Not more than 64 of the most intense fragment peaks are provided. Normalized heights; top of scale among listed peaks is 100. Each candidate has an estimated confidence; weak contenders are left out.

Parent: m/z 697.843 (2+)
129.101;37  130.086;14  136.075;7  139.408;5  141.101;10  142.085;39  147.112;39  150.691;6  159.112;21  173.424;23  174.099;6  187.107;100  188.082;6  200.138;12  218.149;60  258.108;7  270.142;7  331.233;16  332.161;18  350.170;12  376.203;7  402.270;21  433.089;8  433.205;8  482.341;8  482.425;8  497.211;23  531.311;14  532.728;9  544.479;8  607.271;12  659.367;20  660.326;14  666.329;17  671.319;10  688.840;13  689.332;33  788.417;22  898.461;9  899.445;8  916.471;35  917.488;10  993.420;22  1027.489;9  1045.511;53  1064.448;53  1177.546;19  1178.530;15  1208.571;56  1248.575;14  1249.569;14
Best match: K[Carboxymethyl]YEQEQEALAK
Confidence: 0.75
Other candidates: something unlisted (confidence 0.25)
Assigned peaks: {"y2": 218.15, "y10": 1208.57, "y9": 1045.51, "b8": 1064.45, "y1": 147.11, "y1-H2O": 129.10, "y8": 916.47, "prec-NH3++": 689.33, "b7++": 497.21, "y7": 788.42, "b7": 993.42, "a1": 159.11, "y4": 402.27, "y6": 659.37, "b9": 1177.55, "b2-H2O": 332.16, "y3": 331.23, "y5": 531.31, "b10 isotope": 1249.57, "b10": 1248.58, "y1-NH3": 130.09, "prec-H2O++": 688.84, "b2": 350.17, "y2-H2O": 200.14, "b4": 607.27, "b8++": 532.73, "y8-H2O": 898.46, "y8-NH3": 899.45, "internal EQ": 258.11, "Y immonium": 136.08}

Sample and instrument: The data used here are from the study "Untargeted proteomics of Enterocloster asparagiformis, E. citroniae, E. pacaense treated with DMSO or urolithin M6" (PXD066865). Enzyme: trypsin. The data come from Orbitrap Fusion.